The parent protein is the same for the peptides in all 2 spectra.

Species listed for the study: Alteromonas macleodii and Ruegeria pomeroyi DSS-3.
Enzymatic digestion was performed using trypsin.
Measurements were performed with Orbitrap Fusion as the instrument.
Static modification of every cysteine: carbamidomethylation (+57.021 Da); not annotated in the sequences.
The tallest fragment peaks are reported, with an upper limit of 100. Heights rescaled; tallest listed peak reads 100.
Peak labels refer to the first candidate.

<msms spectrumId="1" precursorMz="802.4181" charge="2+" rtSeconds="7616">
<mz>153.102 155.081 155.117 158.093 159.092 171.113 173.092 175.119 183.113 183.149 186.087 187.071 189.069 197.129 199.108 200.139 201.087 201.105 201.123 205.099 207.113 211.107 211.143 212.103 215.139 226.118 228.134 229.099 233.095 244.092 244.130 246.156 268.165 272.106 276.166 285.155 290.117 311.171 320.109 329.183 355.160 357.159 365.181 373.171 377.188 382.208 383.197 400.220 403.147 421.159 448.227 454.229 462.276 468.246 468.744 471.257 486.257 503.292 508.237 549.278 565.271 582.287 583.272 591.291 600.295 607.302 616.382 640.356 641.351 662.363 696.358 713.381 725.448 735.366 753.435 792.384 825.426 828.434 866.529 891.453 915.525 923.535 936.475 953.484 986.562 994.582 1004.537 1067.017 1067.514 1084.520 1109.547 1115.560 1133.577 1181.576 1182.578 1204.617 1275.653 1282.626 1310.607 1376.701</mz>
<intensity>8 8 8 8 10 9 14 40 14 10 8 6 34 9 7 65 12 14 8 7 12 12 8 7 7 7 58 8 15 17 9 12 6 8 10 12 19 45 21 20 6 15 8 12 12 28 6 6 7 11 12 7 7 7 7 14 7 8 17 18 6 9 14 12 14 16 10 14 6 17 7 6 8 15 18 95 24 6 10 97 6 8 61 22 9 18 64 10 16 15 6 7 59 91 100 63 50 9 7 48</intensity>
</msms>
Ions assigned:
y_1 175.119
y_2 246.156
y_4 508.237
y_5 607.302
y_6 735.366
y_7 792.384
y_8 891.453
y_9 1004.537
y_10 1133.577
y_11 1204.617
y_12 1275.653
y_13 1376.701
b_2 228.134
b_3 329.183
b_4 400.220
b_5 471.257
b_6 600.295
b_7 713.381
y_1-NH3 158.093
y_10-H2O 1115.560
b_2-NH3 211.107
b_3-H2O 311.171
b_4-H2O 382.208
b_4-NH3 383.197
b_5-NH3 454.229
b_6-H2O 582.287
b_6-NH3 583.272
b_7-NH3 696.358
a_2 200.139
internal-TA-H2O 155.081
internal-TA 173.092
internal-GQ 186.087
internal-LT-H2O 197.129
internal-AE 201.087
internal-LT 215.139
internal-TAA-H2O 226.118
internal-TAA 244.130
internal-VGQ 285.155
internal-TAAE 373.171
Top hit: NLTAAEIVGQVMMAR - confident
Likely interfering peptide: MGMTPMQYLTSWR, 2+, precursor 801.37. Ions: b_2 189.069, b_3 320.109, b_4 421.159, y_3 448.227, y_4 549.278, y_5 662.363, y_6 825.426, y_7 953.484, y_8 1084.520, y_9 1181.576, y_10 1282.626

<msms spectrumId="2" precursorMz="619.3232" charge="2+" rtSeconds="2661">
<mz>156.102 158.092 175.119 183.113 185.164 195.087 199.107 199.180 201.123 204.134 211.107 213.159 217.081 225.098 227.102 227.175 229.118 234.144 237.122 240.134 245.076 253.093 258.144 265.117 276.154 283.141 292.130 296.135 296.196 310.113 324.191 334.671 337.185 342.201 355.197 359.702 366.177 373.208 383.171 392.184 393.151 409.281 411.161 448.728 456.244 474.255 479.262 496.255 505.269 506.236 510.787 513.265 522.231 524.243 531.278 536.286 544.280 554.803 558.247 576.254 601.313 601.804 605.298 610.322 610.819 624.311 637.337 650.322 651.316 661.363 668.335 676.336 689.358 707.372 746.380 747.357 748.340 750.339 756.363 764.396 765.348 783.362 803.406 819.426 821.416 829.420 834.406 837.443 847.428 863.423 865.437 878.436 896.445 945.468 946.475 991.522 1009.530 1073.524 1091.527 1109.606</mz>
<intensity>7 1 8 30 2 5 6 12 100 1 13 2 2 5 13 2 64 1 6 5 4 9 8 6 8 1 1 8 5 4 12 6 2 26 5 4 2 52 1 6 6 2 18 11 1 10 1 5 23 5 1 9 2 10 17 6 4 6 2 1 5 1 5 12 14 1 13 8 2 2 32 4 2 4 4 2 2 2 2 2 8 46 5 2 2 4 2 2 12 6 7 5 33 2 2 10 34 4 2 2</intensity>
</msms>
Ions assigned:
y_2 276.154
y_3 373.208
y_4 474.255
y_5 531.278
y_6 668.335
y_6 2+ 334.671
y_7 783.362
y_7 2+ 392.184
y_8 896.445
y_8 2+ 448.728
y_9 1009.530
y_9 2+ 505.269
y_10 2+ 554.803
b_2 229.118
b_3 342.201
b_6 707.372
b_7 764.396
b_8 865.437
b_10 1091.527
y_2-H2O 258.144
y_3-H2O 355.197
y_4-H2O 456.244
y_5-H2O 513.265
y_6-H2O 650.322
y_7-H2O 765.348
y_8-H2O 878.436
y_9-H2O 991.522
b_2-H2O 211.107
b_3-H2O 324.191
b_6-H2O 689.358
b_7-H2O 746.380
b_8-H2O 847.428
b_10-H2O 1073.524
a_2 201.123
a_8 837.443
precursor-H2O 2+ 610.322
internal-VL-CO 185.164
internal-HG 195.087
internal-TP 199.107
internal-LI-CO 199.180
internal-VL 213.159
internal-DH-CO 225.098
internal-PE 227.102
internal-LI 227.175
internal-DH 253.093
internal-HGT 296.135
internal-DHG 310.113
internal-IDH 366.177
internal-DHGT 411.161
internal-LIDH 479.262
precursor-H2O 2+ isotope 610.819
Top hit: EVLIDHGTPEK - confident

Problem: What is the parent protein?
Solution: Dual-specificity RNA methyltransferase RlmN (rlmN, Q5LN66, Ruegeria pomeroyi).

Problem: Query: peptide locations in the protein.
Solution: EVLIDHGTPEK (35-45), NLTAAEIVGQVMMAR (152-166).

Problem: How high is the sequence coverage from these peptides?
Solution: Coverage by residue: 26 of 393 (7%).